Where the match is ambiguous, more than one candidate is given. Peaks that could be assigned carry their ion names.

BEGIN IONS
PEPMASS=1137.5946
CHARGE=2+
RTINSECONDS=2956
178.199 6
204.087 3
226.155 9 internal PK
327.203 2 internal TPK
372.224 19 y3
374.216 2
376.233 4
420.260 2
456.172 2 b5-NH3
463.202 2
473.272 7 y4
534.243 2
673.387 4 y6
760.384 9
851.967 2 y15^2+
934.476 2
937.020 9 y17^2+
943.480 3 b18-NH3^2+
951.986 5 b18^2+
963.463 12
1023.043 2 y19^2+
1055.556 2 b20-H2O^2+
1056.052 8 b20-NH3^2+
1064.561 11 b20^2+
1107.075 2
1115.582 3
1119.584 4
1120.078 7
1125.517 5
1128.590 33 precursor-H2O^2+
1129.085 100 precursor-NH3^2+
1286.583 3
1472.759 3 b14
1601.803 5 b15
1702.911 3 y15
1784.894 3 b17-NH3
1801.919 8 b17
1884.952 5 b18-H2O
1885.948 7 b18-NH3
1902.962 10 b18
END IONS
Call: QTGDAVANVFNRAKETVTPKQ
Estimated confidence: 90%
Mods: none; Elemental formula: C97H160N30O33; Calculated mass: 2273.1764 Da; Mass error: -0.8 ppm; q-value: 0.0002; Organism: Physcomitrium patens; Measured neutral mass: 2273.175 Da; Stretches of unproven order: Q1-T2, G3-D4, A5-V6, A7-K14, T16-V17, P19-K20

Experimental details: Sampled organism(s): Physcomitrium patens. Endogenous peptide extraction as described previously; LC-MS/MS on a Q Exactive HF. Experimental condition: material: gametophore; extract: endogenous peptides. The peptides were analyzed without enzymatic digestion. MS/MS on Q Exactive HF, fragmentation by HCD.